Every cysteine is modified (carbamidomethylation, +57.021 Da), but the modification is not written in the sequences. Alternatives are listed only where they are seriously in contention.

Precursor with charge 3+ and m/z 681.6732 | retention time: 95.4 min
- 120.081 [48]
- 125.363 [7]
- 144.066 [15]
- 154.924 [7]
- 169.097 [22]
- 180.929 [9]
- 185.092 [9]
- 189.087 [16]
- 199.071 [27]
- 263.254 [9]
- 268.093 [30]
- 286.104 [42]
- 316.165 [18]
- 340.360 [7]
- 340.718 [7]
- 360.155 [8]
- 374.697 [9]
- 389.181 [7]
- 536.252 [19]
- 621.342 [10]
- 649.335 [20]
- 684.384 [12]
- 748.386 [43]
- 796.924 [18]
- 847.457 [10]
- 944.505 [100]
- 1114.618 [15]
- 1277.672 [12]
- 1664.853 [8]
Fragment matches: F immonium at 120.081, int PA at 169.097, a2 at 189.087, b2-18 at 199.071, b3-18 at 286.104, int FPA at 316.165, y6^2 at 374.697, int PAFYG at 536.252, int PAFYGI at 649.335, y6 at 748.386, y14^2 at 796.924, y7 at 847.457, y8 at 944.505, y10 at 1114.618, y11 at 1277.672
Call: DTSFPAFYGIPVPNQRHP (prob. 0.90)
PTMs: none
Calculated monoisotopic mass: 2042.0010 Da
Intensity explained: 74%
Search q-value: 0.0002
From protein: non-specific serine/threonine protein kinase (LOC113493668, A0A7E5VGT0)
Protein positions: 738-755
Organism: Trichoplusia ni
Precursor neutral mass: 2041.998 Da
Residues the ladder does not order: D1-F4, P5-F7, G9-I10, P13-P18

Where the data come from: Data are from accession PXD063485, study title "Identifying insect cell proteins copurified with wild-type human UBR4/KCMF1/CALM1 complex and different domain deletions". Derived from Trichoplusia ni. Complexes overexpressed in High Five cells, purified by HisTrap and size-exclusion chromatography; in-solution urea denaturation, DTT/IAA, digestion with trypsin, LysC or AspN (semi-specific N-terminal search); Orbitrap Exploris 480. Sample conditions: strain: High Five cells; material: purified recombinant human UBR4/KCMF1/CALM1 complex with copurified insect proteins; extract: HisTrap affinity and size-exclusion purification. Protein digestion was performed with Asp-N. Precursors were fragmented using HCD; instrument: Orbitrap Exploris 480.